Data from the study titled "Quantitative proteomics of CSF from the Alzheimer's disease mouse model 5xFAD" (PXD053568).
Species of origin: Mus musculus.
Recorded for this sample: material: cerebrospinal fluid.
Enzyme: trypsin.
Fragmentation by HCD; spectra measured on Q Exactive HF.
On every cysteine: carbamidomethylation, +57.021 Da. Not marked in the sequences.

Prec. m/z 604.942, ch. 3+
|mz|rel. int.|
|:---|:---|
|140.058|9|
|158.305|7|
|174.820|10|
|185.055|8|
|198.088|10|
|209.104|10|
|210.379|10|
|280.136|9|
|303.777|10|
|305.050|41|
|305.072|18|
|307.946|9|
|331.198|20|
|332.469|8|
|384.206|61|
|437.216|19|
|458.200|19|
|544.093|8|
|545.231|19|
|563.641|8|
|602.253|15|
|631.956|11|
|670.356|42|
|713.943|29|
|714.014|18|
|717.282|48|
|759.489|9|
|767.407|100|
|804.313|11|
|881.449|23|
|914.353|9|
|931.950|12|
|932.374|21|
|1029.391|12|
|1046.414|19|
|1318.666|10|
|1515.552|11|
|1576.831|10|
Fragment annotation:
331.198	y3
670.356	y6
767.407	y7
384.206	y7++
881.449	y8
458.200	b4
545.231	b5
602.253	b6
717.282	b7
804.313	b8
932.374	b9
1046.414	b10
914.353	b9-H2O
1029.391	b10-NH3
437.216	internal QNPP
What it could be:
#1 RDADSGDSQNPPNQPSK (confidence 99%)
PTMs: none
Formula: C71H113N25O31
Theoretical neutral mass: 1811.8034 Da
Observed mass: 1811.804 Da
Residues the ladder does not order: R1-D4, P12-Q14, P15-K17